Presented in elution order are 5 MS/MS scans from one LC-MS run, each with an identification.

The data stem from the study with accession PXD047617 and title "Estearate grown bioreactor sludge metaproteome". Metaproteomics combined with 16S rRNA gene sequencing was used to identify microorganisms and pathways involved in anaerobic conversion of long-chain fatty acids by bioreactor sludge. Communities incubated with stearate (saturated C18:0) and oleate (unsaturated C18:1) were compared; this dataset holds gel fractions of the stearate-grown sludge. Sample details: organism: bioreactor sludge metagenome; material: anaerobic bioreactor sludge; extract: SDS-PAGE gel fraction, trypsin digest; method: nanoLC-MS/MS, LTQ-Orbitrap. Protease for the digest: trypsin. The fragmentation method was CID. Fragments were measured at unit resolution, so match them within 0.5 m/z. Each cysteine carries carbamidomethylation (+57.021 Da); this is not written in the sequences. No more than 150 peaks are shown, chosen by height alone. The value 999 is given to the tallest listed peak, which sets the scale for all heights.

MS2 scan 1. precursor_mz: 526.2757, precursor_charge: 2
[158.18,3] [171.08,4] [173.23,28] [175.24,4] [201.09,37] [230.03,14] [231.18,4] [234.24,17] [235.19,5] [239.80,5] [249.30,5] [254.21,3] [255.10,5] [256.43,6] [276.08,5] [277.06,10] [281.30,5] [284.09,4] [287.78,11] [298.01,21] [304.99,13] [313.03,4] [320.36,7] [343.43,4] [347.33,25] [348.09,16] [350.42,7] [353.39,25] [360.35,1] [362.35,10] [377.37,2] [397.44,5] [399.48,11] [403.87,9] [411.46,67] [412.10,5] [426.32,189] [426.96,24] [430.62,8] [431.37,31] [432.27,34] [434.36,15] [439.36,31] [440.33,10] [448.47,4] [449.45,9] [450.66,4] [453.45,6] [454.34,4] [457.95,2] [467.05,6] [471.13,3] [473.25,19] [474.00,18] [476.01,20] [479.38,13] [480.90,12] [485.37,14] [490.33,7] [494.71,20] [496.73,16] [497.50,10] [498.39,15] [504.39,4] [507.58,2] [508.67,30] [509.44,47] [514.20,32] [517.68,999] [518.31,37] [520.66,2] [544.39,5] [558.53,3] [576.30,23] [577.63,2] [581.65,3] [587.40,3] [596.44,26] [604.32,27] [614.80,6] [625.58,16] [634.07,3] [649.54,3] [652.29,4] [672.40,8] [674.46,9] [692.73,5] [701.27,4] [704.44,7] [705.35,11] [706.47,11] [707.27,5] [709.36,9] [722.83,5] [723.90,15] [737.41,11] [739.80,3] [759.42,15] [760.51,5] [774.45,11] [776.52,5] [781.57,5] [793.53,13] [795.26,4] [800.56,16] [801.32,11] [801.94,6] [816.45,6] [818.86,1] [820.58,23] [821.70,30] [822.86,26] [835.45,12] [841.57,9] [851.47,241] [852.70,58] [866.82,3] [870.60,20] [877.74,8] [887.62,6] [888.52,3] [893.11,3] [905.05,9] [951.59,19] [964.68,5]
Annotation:
y3+ +LSK: 347.33
y7+: 851.47
y7++: 426.32
b2+ +TV: 201.09
b5+ +M(+15.99)QQ: 604.32
y4-NH3+: 431.37
a2+: 173.23
precursor-H2O++: 517.68
Candidate sequences:
1) TVM(+15.99)QQTLSK: 95%

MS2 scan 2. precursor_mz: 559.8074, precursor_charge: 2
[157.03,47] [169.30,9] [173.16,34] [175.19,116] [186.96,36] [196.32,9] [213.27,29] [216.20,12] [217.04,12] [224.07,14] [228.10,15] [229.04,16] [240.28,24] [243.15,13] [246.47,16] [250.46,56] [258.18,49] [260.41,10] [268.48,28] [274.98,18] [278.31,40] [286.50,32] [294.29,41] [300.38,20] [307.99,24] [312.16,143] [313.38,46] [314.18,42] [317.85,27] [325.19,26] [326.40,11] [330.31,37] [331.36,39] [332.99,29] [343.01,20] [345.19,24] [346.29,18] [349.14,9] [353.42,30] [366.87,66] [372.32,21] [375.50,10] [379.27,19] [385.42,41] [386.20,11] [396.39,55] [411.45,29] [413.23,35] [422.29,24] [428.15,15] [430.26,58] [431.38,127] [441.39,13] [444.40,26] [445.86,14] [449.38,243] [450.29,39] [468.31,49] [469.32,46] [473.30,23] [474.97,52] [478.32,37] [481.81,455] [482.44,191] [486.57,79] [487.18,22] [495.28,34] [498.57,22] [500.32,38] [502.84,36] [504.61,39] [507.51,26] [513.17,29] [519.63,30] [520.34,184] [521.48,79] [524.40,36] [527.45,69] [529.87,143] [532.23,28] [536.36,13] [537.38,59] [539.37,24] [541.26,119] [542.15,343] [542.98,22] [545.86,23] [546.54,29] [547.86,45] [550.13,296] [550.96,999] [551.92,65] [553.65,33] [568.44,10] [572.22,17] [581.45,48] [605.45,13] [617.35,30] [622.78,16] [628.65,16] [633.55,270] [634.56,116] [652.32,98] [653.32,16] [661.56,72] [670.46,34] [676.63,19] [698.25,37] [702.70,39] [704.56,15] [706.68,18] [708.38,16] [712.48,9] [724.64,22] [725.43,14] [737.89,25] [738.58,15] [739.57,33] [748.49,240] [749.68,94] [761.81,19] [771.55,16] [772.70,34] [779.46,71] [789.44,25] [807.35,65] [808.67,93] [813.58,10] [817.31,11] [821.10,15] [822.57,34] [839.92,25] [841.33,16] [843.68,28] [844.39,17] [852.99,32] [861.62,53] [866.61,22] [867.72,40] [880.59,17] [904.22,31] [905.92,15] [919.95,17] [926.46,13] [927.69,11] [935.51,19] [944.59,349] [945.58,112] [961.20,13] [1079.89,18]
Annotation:
y1+ +R: 175.19
y2+ +H: 312.16
y3+ +H: 449.38
y4+ +A: 520.34
y5+ +I: 633.55
y6+ +D: 748.49
y7+ +I: 861.62
y8++ +T: 481.81
b3+ +GVT: 258.18
b7+: 670.46
b9+ +HH: 944.59
y2-H2O+: 294.29
b3-H2O+: 240.28
b5-H2O+: 468.31
b6-H2O+: 581.45
b7-H2O+: 652.32
y7++ or y3-H2O+: 431.38
precursor-H2O++: 550.96
y3+ isotope: 450.29
y4+ isotope: 521.48
y5+ isotope: 634.56
b7-H2O+ isotope: 653.32
y6+ isotope: 749.68
Candidate sequences:
1) GVTIDIAHHR: 99%

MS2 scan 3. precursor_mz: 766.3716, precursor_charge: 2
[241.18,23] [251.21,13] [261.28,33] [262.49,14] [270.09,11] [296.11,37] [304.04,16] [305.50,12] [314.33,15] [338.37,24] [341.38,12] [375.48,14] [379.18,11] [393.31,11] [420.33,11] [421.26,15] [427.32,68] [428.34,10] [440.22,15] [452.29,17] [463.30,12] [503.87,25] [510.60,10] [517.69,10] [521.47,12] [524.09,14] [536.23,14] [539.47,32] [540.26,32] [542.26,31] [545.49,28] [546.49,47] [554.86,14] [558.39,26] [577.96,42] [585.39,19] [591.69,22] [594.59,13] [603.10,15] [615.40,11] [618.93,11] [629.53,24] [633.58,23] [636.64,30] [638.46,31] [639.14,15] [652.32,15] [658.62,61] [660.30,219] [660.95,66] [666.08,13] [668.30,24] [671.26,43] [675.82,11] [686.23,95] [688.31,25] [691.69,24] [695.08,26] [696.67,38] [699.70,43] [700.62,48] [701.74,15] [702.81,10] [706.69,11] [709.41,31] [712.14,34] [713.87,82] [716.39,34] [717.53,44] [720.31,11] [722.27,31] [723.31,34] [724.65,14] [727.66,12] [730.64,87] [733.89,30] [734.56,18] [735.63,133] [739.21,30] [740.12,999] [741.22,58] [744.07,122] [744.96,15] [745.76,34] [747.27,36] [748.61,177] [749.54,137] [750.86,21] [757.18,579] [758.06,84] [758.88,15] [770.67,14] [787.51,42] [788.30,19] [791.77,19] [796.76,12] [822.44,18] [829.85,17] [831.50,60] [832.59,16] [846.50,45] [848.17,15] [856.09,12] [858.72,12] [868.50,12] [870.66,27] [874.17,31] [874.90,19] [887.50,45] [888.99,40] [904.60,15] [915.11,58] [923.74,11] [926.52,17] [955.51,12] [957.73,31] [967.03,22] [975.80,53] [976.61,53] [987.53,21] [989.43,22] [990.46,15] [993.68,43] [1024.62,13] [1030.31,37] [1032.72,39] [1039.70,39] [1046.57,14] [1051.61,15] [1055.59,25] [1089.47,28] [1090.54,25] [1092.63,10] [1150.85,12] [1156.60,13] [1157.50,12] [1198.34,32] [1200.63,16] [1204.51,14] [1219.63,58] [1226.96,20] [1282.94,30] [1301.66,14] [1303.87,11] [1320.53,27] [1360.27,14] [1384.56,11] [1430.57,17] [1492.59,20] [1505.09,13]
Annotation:
y2+ +YR: 338.37
y5+ +FSN: 686.23
y6+ +T: 787.51
y9+ +GTS: 1032.72
y12++ +TEG: 660.30
b7+: 658.62
b9+ +ST: 846.50
b10+ +F: 993.68
y8-H2O+: 957.73
a8+: 717.53
precursor-H2O++: 757.18
Candidate sequences:
1) LVTEGGTSTFSNYR: 99%

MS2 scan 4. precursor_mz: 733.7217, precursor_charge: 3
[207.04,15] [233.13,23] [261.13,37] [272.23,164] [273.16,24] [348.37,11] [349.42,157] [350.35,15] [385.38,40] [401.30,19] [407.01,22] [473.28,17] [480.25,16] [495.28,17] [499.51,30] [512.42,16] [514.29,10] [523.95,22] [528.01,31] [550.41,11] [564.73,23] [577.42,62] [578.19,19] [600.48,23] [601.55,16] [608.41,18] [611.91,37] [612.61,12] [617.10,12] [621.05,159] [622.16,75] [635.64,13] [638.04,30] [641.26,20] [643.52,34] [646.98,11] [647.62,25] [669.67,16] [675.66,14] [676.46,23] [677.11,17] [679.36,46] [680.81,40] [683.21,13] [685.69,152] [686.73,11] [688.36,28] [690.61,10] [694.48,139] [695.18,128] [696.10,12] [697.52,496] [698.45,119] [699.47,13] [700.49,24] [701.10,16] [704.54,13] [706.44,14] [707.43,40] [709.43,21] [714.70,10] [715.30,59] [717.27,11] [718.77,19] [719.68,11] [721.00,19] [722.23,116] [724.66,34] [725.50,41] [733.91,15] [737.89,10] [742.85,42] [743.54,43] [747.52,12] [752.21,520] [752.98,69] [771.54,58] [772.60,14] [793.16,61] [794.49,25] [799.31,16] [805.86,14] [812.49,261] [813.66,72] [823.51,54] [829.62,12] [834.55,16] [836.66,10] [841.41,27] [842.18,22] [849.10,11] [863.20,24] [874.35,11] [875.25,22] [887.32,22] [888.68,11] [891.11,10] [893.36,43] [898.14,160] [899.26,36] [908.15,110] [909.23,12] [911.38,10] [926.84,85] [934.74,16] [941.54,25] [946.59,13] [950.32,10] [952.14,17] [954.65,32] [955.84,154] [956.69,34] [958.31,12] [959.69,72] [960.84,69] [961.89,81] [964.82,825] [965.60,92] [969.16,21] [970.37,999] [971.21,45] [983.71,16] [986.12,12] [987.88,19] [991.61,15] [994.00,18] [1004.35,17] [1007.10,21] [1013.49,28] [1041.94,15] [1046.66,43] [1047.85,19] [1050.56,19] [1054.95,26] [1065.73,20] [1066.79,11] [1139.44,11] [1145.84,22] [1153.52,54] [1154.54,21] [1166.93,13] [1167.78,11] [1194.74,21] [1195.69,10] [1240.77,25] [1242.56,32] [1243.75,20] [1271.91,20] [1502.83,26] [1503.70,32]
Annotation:
y2+ +PR: 272.23
y3+ +I: 385.38
y4+ +N: 499.51
y5+ +T: 600.48
y6+ +P: 697.52
y6++: 349.42
y7+ +D: 812.49
y8+ +F: 959.69
y9+ +S: 1046.66
y10+ +V: 1145.84
y14++: 793.16
y16++ +PL: 898.14
y17++ +G: 926.84
y18++ +S: 970.37
b2+ +FI: 261.13
b7+: 771.54
b10++ +PAD: 528.01
b11++ +V: 577.42
b12+ +S: 1240.77
b12++: 621.05
b13++ +F: 694.48
b14+ +D: 1502.83
b14++: 752.21
b17++ +PTN: 908.15
b18++ +I: 964.82
y7-H2O+: 794.49
y8-H2O+: 941.54
y18-NH3++: 961.89
b13-H2O++: 685.69
b18-H2O++: 955.84
y6+ isotope: 698.45
b7+ isotope: 772.60
y7+ isotope: 813.66
y9+ isotope: 1047.85
Candidate sequences:
1) FISGPLRPADVSFDPTNIPR: 99%

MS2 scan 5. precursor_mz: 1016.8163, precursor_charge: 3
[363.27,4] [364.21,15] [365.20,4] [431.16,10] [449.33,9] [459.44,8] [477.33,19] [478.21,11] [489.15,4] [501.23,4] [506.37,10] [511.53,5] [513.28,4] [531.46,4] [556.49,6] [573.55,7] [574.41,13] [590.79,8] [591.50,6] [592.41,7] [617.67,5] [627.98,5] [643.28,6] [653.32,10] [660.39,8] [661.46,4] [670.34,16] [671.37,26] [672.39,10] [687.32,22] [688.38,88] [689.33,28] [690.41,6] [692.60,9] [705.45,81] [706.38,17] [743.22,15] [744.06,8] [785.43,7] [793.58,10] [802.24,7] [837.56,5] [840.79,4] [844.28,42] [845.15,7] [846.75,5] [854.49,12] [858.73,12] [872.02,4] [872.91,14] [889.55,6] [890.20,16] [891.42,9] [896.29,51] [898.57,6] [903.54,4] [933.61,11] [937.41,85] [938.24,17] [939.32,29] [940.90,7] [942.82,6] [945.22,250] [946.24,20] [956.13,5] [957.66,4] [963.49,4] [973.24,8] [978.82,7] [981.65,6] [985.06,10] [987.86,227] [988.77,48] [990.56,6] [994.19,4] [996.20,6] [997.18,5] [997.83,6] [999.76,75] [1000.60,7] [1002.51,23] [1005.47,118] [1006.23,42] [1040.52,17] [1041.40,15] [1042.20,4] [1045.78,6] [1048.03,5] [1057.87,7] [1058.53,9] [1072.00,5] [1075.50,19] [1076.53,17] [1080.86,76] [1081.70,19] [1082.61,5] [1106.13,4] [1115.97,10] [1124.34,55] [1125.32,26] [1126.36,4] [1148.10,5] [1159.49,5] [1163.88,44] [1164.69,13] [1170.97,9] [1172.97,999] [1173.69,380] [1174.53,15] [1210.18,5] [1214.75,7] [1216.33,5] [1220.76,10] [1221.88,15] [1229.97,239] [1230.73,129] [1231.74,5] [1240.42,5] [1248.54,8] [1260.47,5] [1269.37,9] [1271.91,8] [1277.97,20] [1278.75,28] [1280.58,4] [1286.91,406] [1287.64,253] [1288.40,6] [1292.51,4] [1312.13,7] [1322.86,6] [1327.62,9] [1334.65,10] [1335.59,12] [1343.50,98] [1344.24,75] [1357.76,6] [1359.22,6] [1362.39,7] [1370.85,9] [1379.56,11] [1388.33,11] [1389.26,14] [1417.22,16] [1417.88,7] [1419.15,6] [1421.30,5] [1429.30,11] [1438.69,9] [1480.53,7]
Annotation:
y15++: 844.28
y16++ +W: 937.41
y17++ +T: 987.86
y18++ +W: 1080.86
y19++ +S: 1124.34
y20++ +P: 1172.97
y21++ +N: 1229.97
y22++ +N: 1286.91
y23++ +I: 1343.50
y24+++ +F: 945.22
b6+: 705.45
b6-H2O+: 687.32
b6-NH3+: 688.38
b6-NH3+ isotope: 689.33
b6+ isotope: 706.38
Candidate sequences:
1) TDFINNPSWTWTTTEQDIGSHTIEVR: 90%